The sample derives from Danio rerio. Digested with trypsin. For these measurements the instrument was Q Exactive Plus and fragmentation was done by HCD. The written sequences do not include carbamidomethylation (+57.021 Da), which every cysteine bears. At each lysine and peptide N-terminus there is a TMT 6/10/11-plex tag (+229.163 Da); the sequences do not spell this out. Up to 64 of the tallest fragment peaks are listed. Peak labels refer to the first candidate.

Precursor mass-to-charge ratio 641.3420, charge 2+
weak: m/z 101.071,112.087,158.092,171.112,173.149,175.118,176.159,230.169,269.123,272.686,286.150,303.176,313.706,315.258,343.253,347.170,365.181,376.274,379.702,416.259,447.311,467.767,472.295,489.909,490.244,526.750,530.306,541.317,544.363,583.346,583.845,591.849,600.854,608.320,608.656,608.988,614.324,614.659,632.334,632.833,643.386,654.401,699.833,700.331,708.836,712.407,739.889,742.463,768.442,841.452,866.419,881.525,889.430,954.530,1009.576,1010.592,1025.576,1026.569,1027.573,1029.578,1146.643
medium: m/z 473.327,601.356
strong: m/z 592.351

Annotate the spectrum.
101.071,immonium Q
112.087,immonium R-17
158.092,y1-17
175.118,y1
230.169,intact tag
286.150,y2-17
303.176,y2
315.258,a1
343.253,b1
416.259,y3
472.295,b2
530.306,y4
541.317,b3-98
592.351,precursor-98(2+)
632.334,precursor-18(2+)
632.833,precursor-17(2+)
643.386,y5
654.401,b4-98
712.407,y6-98
768.442,b5-98
841.452,y7-98
866.419,b5
881.525,b6-98
1009.576,b7-98

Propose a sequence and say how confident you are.
LES[Phospho]LNIQR
Match probability: 99%
Other candidates: none

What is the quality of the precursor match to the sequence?
With a calculated m/z of 641.3419, the error comes to +0.1 ppm.